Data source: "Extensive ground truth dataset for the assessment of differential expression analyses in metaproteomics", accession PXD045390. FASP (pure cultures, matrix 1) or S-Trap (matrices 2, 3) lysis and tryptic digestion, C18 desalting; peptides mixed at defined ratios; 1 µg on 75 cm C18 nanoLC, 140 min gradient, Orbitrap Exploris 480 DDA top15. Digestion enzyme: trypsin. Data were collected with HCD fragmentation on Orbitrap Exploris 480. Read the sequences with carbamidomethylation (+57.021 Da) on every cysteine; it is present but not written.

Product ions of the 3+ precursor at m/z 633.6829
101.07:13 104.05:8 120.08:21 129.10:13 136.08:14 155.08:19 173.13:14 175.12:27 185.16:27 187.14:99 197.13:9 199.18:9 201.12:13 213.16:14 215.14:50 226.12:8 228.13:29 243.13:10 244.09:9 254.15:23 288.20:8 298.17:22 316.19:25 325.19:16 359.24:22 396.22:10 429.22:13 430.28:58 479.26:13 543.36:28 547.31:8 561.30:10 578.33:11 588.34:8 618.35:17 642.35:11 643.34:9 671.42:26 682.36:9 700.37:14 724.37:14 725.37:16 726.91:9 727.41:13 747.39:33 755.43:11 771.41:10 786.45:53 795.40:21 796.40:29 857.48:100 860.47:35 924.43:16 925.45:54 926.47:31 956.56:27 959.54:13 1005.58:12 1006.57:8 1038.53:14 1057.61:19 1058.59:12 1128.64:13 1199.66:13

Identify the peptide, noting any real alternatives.
TLTMPGVAATVADQIAALR (prob. 0.99)

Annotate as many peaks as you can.
mz,ion
101.07,Q immonium
104.05,M immonium
155.08,internal PG
173.13,internal TV-28
175.12,y1
187.14,a2
197.13,b2-18
201.12,internal TV
215.14,b2
228.13,internal GVA
244.09,internal DQ
254.15,internal PGV
288.20,y2
298.17,b3-18
316.19,b3
325.19,internal PGVA
359.24,y3
396.22,internal PGVAA
429.22,b4-18
430.28,y4
543.36,y5
671.42,y6
682.36,b7-18
700.37,b7
726.91,y15^2
727.41,y15^2 iso1
771.41,b8
786.45,y7
857.48,y8
956.56,y9
1057.61,y10
1128.64,y11
1199.66,y12

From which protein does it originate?
4-hydroxybutyrate dehydrogenase (pRL120227, Q1M4N2, Rhizobium johnstonii), residues 247 to 265 (other genes whose proteins hold it: 14).